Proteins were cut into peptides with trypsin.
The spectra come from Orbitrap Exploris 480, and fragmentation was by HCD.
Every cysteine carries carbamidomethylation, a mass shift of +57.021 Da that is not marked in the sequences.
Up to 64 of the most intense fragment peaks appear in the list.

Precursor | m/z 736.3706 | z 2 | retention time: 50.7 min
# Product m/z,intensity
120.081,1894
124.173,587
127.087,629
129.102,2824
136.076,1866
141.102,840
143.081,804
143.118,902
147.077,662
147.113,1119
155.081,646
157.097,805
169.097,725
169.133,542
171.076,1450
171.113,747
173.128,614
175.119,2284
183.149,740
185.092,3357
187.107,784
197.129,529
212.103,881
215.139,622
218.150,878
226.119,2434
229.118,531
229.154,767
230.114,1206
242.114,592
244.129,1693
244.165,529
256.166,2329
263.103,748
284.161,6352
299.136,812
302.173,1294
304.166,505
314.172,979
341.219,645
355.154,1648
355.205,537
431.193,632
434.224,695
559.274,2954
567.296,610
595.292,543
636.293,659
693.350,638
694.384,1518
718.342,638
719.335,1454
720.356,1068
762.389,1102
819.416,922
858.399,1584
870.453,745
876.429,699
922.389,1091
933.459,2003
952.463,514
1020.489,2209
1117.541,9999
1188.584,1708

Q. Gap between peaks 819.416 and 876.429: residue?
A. Difference 57.013, in line with glycine (G) (residue mass 57.021).

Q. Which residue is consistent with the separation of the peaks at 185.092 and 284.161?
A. Measured gap 99.069 versus residue mass 99.068: a match to valine (V).

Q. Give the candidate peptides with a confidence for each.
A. [+42.0106]-AAVAPSGGGPSNAAFR
Confidence: 0.99

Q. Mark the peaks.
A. 120.081 (imm. F) | 127.087 (internal-GP-CO) | 141.102 (internal-AP-CO) | 143.081 (internal-AA) | 143.118 (internal-AV-CO) | 155.081 (internal-GP) | 157.097 (a(2)) | 169.097 (internal-AP) | 171.113 (internal-AV) | 175.119 (y(1)) | 185.092 (b(2)) | 212.103 (internal-GGP) | 242.114 (internal-PSG) | 256.166 (a(3)) | 284.161 (b(3)) | 299.136 (internal-PSN) | 559.274 (y(12)++) | 762.389 (y(7)) | 819.416 (y(8)) | 876.429 (y(9)) | 933.459 (y(10)) | 1020.489 (y(11)) | 1117.541 (y(12)) | 1188.584 (y(13))

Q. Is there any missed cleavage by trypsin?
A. There are none.

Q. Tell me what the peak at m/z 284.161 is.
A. What appears at m/z 284.161 is b(3), namely the first 3 residues (AAV), charge 1+.

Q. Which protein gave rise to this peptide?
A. T-complex protein 1 subunit delta (CCT4, A0ABP0BR69, Sporothrix eucalyptigena), residues 2 to 17 (shared; other genes: 1).